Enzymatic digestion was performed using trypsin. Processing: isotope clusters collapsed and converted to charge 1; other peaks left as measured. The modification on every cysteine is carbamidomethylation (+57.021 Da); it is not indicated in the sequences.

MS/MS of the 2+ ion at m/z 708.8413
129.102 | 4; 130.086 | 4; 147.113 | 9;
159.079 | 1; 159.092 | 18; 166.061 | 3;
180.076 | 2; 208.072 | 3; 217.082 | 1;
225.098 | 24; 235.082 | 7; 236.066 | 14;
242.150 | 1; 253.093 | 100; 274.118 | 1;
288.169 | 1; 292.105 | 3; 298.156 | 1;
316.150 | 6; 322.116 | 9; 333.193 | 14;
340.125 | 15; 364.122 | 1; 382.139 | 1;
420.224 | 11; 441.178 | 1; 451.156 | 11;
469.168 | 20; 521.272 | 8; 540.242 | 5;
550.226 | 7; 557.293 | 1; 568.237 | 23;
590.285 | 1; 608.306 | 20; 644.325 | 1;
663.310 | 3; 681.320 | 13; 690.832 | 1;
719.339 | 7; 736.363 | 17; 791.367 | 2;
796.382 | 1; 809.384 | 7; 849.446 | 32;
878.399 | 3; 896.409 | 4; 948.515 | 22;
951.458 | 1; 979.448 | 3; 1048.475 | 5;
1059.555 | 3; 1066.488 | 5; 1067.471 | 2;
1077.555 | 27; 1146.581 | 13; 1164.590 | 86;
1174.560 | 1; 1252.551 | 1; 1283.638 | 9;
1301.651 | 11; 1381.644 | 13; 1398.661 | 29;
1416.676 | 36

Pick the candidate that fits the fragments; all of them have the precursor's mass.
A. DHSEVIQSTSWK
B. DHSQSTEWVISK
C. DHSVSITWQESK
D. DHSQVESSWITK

The answer is A, DHSEVIQSTSWK. Matched b and y ions by option: 18 for A, 6 for B, 6 for C and 6 for D.

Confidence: 0.99
Annotated peaks: y1+ 147.113, y2+ 333.193, y3+ 420.224, y4+ 521.272, y5+ 608.306, y6+ 736.363, y7+ 849.446, y8+ 948.515, y9+ 1077.555, y10+ 1164.590, y11+ 1301.651, b2+ 253.093, b3+ 340.125, b4+ 469.168, b5+ 568.237, b6+ 681.320, b7+ 809.384, b8+ 896.409, y1-H2O+ 129.102, y1-NH3+ 130.086, y6-NH3+ 719.339, y9-H2O+ 1059.555, y10-H2O+ 1146.581, y11-H2O+ 1283.638, b2-H2O+ 235.082, b3-H2O+ 322.116, b4-H2O+ 451.156, b5-H2O+ 550.226, b6-H2O+ 663.310, b7-H2O+ 791.367, b8-H2O+ 878.399, b9-H2O+ 979.448, b10-H2O+ 1066.488, b10-NH3+ 1067.471, b11-H2O+ 1252.551, a2+ 225.098, a5+ 540.242, p+ 1416.676, SE internal 217.082, IQ internal 242.150, SW internal 274.118, SEV internal 316.150, immonium W 159.092